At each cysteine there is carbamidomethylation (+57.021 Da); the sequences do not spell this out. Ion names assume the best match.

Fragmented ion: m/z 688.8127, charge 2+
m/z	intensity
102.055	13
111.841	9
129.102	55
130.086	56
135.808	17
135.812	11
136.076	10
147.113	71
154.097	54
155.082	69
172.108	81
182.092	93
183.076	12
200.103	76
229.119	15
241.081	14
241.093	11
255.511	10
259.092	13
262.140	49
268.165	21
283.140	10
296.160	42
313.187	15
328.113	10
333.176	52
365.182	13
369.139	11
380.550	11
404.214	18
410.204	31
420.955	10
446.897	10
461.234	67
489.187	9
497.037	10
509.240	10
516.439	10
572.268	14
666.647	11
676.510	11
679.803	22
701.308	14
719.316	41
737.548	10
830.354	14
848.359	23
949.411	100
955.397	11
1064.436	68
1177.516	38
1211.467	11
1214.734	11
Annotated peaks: imm. E 102.06; y1-H2O 129.10; y1-NH3 130.09; y1 147.11; a2 172.11; b2-H2O 182.09; b2-NH3 183.08; b2 200.10; int(LD) 229.12; int(EE-H2O) 241.08; int(EE) 259.09; y2 262.14; b3-NH3 296.16; b3 313.19; y3 333.18; y4 404.21; b4-H2O 410.20; y5 461.23; y6-H2O 572.27; precursor-H2O^2+ 679.80; y7-H2O 701.31; y7 719.32; y8-H2O 830.35; y8 848.36; y9 949.41; b9-H2O 955.40; y10 1064.44; y11 1177.52
Rank 1: QALDTEEEGAADK (firm)
Modifications: none | Formula: C55H89N15O26 | Calculated mass: 1375.6103 Da | Precursor error: +0.4 ppm | Intensity explained: 75% | Protein match: Reticulophagy regulator 2 (Retreg2, Q6NS82) | Location: 376-388 | Species: Mus musculus

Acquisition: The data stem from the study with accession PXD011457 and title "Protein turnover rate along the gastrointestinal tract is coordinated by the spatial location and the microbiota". Sample organism: Mus musculus. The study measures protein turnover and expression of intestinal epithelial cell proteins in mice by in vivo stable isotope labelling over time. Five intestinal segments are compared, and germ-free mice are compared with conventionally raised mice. Sample conditions: fraction: SAX fraction pH 3. The proteins underwent trypsin digestion. Method used for fragmentation: HCD.